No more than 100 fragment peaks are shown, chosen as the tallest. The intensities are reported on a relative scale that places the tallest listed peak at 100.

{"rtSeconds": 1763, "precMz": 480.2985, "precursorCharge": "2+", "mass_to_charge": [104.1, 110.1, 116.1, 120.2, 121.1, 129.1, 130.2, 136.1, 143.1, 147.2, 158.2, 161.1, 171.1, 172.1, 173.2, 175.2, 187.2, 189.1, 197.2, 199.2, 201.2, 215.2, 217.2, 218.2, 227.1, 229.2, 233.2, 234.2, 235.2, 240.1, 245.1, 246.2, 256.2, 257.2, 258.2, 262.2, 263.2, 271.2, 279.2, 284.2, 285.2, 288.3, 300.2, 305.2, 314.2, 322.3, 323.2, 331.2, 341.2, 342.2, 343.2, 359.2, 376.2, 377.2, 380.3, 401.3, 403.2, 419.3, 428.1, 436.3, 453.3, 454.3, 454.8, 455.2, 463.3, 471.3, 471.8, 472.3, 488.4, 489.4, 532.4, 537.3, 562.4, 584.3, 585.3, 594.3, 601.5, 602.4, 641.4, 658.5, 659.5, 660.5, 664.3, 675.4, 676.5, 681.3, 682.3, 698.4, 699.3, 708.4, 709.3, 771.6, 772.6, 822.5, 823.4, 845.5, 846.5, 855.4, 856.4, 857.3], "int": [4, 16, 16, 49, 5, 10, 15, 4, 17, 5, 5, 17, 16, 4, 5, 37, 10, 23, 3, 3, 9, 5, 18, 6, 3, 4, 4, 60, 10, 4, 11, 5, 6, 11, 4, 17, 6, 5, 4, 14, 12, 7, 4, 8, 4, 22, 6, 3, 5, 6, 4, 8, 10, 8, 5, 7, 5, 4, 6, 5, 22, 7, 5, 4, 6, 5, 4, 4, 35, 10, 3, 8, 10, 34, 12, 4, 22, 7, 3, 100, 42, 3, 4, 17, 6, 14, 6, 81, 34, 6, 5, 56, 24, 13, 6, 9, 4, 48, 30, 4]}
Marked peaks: 175.2 -> y1 +R | 288.3 -> y2 +I | 401.3 -> y3 +I | 488.4 -> y4 +S | 601.5 -> y5 +L | 658.5 -> y6 +G | 771.6 -> y7 +L | 189.1 -> b2 +ST | 359.2 -> b4 +LG | 158.2 -> y1-NH3 | 271.2 -> y2-NH3 | 171.1 -> b2-H2O | 284.2 -> b3-H2O | 341.2 -> b4-H2O | 161.1 -> a2 | 331.2 -> a4 | 489.4 -> y4+i | 602.4 -> y5+i | 659.5 -> y6+i | 772.6 -> y7+i
Best hit: STLGLSIIR (almost certain, 99%)
Calculated monoisotopic mass: 958.5811 Da; Explained intensity: 34%; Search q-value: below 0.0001; Protein's organism: Nitrosopumilus maritimus; Measured neutral mass: 958.582 Da

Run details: Organism: Nitrosopumilus maritimus SCM1. Conditions of this sample: strain: SCM1; material: whole cells; medium: trace metal clean medium with 1 mM ammonia. Proteolysis: trypsin. Which instrument? Orbitrap Fusion. The fragment scans are low resolution (about ±0.5 m/z).